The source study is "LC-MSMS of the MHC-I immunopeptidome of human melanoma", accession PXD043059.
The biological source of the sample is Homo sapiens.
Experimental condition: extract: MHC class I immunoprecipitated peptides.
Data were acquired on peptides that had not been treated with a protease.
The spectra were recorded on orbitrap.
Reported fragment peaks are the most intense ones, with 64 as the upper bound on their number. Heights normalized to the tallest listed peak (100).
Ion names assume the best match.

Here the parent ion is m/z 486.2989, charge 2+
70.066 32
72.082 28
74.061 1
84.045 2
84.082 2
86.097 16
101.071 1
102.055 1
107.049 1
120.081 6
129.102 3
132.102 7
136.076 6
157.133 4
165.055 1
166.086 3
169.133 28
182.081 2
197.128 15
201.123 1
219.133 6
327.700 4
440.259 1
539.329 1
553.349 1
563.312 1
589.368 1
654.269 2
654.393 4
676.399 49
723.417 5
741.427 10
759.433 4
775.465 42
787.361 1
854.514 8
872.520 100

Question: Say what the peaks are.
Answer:
872.520,y8
775.465,y7
70.066,imm(P)
72.082,imm(V)
169.133,a2
86.097,imm(L/I)
197.128,b2
741.427,b7
854.514,y8-18
132.102,y1
723.417,b7-18
74.061,imm(T)
440.259,b4
201.123,int SL

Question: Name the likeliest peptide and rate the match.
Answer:
#1 VPSRTSLVL | 90%
#2 VPSRTLSVL | 5%
These differ by one swap of neighbours.

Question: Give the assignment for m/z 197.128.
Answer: m/z 197.128 = b2; the first 2 residues (VP), charge 1+.

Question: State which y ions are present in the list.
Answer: y1, y7 and y8.